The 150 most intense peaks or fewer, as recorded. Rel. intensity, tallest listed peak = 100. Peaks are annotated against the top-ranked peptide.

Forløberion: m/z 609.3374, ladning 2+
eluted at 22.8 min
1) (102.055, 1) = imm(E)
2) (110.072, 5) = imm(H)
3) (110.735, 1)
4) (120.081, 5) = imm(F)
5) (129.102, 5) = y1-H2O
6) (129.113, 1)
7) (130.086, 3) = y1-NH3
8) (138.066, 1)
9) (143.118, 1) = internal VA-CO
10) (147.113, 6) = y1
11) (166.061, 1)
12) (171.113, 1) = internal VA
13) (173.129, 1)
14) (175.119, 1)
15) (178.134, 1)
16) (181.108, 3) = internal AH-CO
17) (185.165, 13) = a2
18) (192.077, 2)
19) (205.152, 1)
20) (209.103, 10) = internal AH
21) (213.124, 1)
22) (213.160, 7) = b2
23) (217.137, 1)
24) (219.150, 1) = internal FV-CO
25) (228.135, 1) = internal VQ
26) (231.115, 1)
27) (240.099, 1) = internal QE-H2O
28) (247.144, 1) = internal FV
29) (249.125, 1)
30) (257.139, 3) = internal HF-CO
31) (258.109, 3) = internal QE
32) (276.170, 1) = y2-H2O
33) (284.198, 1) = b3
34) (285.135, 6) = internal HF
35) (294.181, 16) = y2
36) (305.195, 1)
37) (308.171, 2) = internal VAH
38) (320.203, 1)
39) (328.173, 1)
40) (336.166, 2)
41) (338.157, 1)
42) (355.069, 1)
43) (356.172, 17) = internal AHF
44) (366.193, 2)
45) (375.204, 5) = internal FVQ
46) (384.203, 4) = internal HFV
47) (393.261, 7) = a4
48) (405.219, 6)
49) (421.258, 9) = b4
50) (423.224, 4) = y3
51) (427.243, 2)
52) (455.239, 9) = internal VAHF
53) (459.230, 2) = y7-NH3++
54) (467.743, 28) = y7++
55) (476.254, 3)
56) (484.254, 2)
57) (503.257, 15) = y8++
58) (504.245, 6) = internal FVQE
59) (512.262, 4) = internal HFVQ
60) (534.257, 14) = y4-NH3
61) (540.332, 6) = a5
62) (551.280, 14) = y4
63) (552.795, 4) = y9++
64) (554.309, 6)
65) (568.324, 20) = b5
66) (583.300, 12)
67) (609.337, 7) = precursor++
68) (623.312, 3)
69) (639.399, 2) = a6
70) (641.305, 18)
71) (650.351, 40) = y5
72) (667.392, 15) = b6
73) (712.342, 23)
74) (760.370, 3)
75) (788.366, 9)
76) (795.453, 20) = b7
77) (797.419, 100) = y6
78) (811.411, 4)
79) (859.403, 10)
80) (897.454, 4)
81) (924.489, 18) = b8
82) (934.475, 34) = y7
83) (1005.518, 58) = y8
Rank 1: LVAHFVQEFK [99%]
Modifications: none | Elemental formula: C59H88N14O14 | Calculated mass: 1216.6604 Da | Mass error: -0.2 ppm | Matched intensity: 82% | Cleavages seen: 9 of 9 | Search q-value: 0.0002 | Order not shown by the fragments: none

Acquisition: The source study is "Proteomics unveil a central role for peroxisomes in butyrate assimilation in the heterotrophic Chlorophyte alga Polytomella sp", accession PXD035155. Species of origin: Polytomella sp. SAG 198.80. Experimental condition: strain: SAG 198.80; material: cells; medium: HBP medium with butyrate (1 gC/L); time: exponential growth phase. The digestion used trypsin. Instrument: Q Exactive HF.